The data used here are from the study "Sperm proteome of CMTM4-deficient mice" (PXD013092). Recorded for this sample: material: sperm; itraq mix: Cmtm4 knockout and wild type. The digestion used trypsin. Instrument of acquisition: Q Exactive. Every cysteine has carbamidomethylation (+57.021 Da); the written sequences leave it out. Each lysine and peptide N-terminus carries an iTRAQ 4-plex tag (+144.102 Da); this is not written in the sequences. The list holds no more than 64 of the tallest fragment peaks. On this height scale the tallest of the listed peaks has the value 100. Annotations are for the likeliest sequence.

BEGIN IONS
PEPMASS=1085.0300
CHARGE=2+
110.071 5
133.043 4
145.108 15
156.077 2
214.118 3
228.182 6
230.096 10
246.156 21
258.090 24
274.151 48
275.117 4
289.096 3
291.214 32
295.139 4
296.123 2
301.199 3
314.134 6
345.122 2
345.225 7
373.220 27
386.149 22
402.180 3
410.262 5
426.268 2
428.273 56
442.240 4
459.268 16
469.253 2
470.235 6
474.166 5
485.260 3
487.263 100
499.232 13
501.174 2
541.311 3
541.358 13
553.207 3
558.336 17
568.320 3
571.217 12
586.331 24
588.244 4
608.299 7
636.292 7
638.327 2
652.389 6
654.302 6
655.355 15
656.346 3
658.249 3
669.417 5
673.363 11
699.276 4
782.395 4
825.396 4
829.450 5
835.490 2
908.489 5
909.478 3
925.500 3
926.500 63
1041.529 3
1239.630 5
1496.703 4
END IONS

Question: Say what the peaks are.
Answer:
- y1 +K, 291.214
- y2 +H, 428.273
- y3 +L, 541.358
- y4 +Q, 669.417
- y5 +C, 829.450
- y6 +P, 926.500
- y7 +D, 1041.529
- y9 +PT, 1239.630
- y11 +PC, 1496.703
- b1 +E, 274.151
- b2 +V, 373.220
- b3 +N, 487.263
- b4 +V, 586.331
- b5 +S, 673.363
- y2-H2O, 410.262
- y4-NH3, 652.389
- y6-NH3, 909.478
- b3-H2O, 469.253
- b3-NH3, 470.235
- b4-H2O, 568.320
- b5-H2O, 655.355
- a1, 246.156
- a2, 345.225
- a3, 459.268
- a4, 558.336
- int VN, 214.118
- int PC-CO, 230.096
- int PC, 258.090
- int CQ, 289.096
- int PTD-H2O, 296.123
- int PTD, 314.134
- int SPC, 345.122
- int PCQ, 386.149
- int CQL, 402.180
- int CPTD, 474.166
- int PCQL, 499.232
- int DPCQ, 501.174
- int PCPTD, 571.217
- int PCQLH, 636.292
- int PTDPCQ, 699.276
- H immonium, 110.071
- C(cam) immonium, 133.043
- intact tag, 145.108

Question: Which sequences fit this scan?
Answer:
1) EVNVSPCPTDPCQLHK (0.90)

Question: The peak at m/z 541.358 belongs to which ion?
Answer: That peak, m/z 541.358, is y3: the last 3 residues (LHK), charge 1+.

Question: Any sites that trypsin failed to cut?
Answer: The peptide contains none.

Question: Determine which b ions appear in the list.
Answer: b1, b2, b3, b4 and b5.

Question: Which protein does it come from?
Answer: NPC intracellular cholesterol transporter 2 (Npc2, Q9Z0J0), residues 36 to 51.